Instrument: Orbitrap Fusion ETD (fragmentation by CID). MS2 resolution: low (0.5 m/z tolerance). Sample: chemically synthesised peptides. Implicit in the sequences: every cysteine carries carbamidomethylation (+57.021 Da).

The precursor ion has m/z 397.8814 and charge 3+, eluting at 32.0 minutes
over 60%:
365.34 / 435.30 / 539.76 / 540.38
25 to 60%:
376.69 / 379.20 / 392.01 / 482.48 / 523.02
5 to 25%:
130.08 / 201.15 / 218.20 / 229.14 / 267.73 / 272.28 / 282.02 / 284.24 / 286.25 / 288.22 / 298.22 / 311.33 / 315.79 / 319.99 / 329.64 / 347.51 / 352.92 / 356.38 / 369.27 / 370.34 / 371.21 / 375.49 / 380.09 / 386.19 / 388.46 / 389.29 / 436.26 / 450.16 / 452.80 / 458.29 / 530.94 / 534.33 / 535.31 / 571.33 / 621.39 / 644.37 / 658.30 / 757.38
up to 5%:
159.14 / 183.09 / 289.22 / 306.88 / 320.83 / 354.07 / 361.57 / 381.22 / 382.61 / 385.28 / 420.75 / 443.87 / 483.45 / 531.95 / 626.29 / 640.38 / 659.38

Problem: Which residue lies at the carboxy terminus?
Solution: R, that is, arginine.

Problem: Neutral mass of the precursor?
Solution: The expression (m/z − 1.00728) × 3 evaluates to 1190.622 Da.

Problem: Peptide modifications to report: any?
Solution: Yes. Present: oxidation on M7.

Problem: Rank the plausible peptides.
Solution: LDRWSVM[+15.9949]IR [0.99]

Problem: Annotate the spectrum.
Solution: 159.14 Imm-W | 201.15 a2 | 229.14 b2 | 267.73 y4 2+ | 286.25 b4 2+ | 288.22 y2 | 311.33 y5 2+ | 329.64 b5 2+ | 370.34 b6-H2O 2+ | 379.20 b6 2+ | 385.28 b3 | 392.01 prec-H2O 3+ | 435.30 y3 | 436.26 y3 isotope | 452.80 b7 2+ | 482.48 y7 2+ | 534.33 y4 | 535.31 y4 isotope | 539.76 y8 2+ | 571.33 b4 | 621.39 y5 | 640.38 b5-H2O | 658.30 b5 | 659.38 b5 isotope | 757.38 b6